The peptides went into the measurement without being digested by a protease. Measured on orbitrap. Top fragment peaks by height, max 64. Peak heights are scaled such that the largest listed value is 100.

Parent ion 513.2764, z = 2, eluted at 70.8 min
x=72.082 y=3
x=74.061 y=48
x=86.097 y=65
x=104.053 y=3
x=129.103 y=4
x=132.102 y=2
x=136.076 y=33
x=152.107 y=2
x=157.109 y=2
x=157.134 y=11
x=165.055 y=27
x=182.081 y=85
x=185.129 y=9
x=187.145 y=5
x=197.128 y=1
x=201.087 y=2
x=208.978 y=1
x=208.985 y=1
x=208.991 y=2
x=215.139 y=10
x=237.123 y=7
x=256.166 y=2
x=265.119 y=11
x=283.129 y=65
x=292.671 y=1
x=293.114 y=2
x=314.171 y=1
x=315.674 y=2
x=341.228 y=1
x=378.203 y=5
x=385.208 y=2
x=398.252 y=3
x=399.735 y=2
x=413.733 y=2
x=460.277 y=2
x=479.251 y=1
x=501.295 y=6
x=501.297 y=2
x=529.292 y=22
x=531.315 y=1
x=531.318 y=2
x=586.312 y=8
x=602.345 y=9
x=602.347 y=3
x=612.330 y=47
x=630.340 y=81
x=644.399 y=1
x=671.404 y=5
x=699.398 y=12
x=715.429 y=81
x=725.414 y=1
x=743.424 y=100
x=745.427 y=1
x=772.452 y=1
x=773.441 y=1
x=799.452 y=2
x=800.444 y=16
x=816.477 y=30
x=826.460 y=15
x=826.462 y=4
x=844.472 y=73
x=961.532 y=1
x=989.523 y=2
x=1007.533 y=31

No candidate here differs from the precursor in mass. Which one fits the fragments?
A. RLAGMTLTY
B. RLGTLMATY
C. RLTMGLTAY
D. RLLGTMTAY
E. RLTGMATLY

A. Number of matched b and y ions: 9 for A, 4 for B, 3 for C, 3 for D and 4 for E.

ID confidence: 99%
Explained peaks:
  182.081 y1
  283.129 y2
  341.228 b3
  398.252 b4
  529.292 b5
  630.340 b6
  315.674 b6 2+
  743.424 b7
  844.472 b8
  265.119 y2-H2O
  378.203 y3-H2O
  479.251 y4-H2O
  612.330 b6-H2O
  725.414 b7-H2O
  826.460 b8-H2O
  413.733 b8-H2O 2+
  501.297 a5
  602.345 a6
  715.429 a7
  816.477 a8
  157.134 internal LA-CO
  185.129 internal LA
  187.145 internal TL-CO
  197.128 internal TL-H2O
  215.139 internal TL
  74.061 imm(T)
  86.097 imm(L/I)
  104.053 imm(M)
  136.076 imm(Y)